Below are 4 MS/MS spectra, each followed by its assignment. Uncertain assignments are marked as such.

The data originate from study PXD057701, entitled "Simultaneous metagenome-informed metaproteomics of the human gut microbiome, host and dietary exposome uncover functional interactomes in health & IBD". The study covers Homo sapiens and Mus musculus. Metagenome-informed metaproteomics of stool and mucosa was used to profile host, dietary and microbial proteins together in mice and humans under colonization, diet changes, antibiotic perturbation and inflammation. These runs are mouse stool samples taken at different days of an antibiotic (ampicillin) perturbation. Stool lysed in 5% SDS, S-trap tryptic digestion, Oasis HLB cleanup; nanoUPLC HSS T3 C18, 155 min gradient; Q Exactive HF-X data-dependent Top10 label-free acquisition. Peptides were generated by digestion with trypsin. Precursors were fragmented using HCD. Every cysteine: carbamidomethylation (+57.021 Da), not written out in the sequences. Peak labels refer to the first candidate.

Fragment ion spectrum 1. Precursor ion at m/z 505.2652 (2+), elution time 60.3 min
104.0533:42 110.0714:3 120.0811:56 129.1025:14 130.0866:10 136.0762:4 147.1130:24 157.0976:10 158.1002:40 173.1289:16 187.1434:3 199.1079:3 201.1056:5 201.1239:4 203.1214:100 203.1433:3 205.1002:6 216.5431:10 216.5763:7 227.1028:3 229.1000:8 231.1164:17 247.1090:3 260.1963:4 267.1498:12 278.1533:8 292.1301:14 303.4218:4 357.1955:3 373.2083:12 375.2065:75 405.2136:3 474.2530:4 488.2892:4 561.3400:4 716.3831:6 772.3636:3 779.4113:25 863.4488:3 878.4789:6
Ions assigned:
- 147.1130: y(1) +K
- 278.1533: y(2) +M
- 375.2065: y(3) +P
- 488.2892: y(4) +I
- 779.4113: y(7) +SGF
- 878.4789: y(8) +V
- 231.1164: b(2) +MV
- 129.1025: y(1)-H2O
- 130.0866: y(1)-NH3
- 357.1955: y(3)-H2O
- 203.1214: a(2)
- 201.1056: int(PM-CO)
- 229.1000: int(PM)
- 292.1301: int(SGF)
- 405.2136: int(SGFI)
- 104.0533: M immonium
- 120.0811: F immonium
Proposed peptide: MVSGFIPMK
Confidence in the match: secure, 99%
Monoisotopic mass: 1008.5136 Da
Protein: Pregnancy zone protein (Pzp, Q61838)

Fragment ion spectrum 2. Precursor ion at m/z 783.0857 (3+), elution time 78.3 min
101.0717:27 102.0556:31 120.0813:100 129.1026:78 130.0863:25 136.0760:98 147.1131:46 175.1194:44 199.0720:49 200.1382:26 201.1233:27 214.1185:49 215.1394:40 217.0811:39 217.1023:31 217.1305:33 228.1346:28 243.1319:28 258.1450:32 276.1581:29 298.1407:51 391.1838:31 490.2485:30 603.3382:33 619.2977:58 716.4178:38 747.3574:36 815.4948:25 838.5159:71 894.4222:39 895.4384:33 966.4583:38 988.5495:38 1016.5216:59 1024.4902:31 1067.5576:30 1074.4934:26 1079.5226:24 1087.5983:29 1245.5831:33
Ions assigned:
- 147.1131: y(1) +K
- 276.1581: y(2) +E
- 391.1838: y(3) +D
- 490.2485: y(4) +V
- 603.3382: y(5) +L
- 716.4178: y(6) +L
- 815.4948: y(7) +V
- 1087.5983: y(10) +SGQ
- 1067.5576: y(19)^2
- 214.1185: b(2) +VN
- 1016.5216: b(9)
- 129.1026: y(1)-H2O
- 130.0863: y(1)-NH3
- 258.1450: y(2)-H2O
- 298.1407: b(3)-NH3
- 199.0720: int(TN[+0.9840]-H2O)
- 200.1382: int(QV-CO)
- 217.0811: int(TN[+0.9840])
- 228.1346: int(QV)
- 101.0717: Q immonium
- 102.0556: E immonium
- 120.0813: F immonium
- 136.0760: Y immonium
Proposed peptide: VNTN[+0.9840]YRPGLPFSGQVLLVDEK
Confidence in the match: favoured, 80%

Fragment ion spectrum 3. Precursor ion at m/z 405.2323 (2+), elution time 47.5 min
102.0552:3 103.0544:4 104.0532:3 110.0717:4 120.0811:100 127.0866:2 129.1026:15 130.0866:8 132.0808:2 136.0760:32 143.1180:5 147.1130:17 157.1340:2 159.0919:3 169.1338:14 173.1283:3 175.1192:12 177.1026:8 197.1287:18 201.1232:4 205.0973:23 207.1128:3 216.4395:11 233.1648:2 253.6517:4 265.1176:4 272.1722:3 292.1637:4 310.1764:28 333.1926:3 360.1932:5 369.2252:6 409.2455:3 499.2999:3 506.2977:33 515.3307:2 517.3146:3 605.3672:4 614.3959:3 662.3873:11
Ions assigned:
- 147.1130: y(1) +K
- 310.1764: y(2) +Y
- 409.2455: y(3) +V
- 506.2977: y(4) +P
- 253.6517: y(4)^2
- 605.3672: y(5) +V
- 662.3873: y(6) +G
- 205.0973: b(2) +FG
- 129.1026: y(1)-H2O
- 130.0866: y(1)-NH3
- 292.1637: y(2)-H2O
- 177.1026: a(2)
- 169.1338: int(VP-CO)
- 197.1287: int(VP)
- 360.1932: int(PVY)
- 120.0811: F immonium
- 136.0760: Y immonium
Proposed peptide: FGVPVYK
Confidence in the match: secure, 99%
Monoisotopic mass: 808.4483 Da
Protein: Pregnancy zone protein (Pzp, Q61838)

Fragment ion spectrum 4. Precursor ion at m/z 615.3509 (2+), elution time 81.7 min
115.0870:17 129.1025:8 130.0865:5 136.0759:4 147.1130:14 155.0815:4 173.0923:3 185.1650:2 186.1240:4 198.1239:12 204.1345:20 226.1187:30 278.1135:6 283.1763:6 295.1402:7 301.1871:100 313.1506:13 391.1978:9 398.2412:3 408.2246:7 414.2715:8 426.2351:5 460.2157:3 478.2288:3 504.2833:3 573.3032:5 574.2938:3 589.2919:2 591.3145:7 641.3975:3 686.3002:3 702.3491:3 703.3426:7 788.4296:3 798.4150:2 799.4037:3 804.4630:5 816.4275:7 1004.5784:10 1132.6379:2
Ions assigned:
- 147.1130: y(1) +K
- 204.1345: y(2) +G
- 301.1871: y(3) +P
- 414.2715: y(4) +L
- 641.3975: y(6) +NL
- 804.4630: y(7) +Y
- 1004.5784: y(9) +SI
- 1132.6379: y(10) +Q
- 226.1187: b(2) +PQ
- 313.1506: b(3) +S
- 426.2351: b(4) +I
- 703.3426: b(6) +YN
- 816.4275: b(7) +L
- 129.1025: y(1)-H2O
- 130.0865: y(1)-NH3
- 186.1240: y(2)-H2O
- 283.1763: y(3)-H2O
- 295.1402: b(3)-H2O
- 408.2246: b(4)-H2O
- 798.4150: b(7)-H2O
- 799.4037: b(7)-NH3
- 198.1239: a(2)
- 398.2412: a(4)
- 788.4296: a(7)
- 155.0815: int(PG)
- 278.1135: int(YN)
- 391.1978: int(IYN)
- 478.2288: int(SIYN)
- 504.2833: int(IYNL)
- 136.0759: Y immonium
Proposed peptide: PQSIYNLLPGK
Confidence in the match: secure, 99%
Monoisotopic mass: 1228.6816 Da
Protein: Pregnancy zone protein (Pzp, Q61838)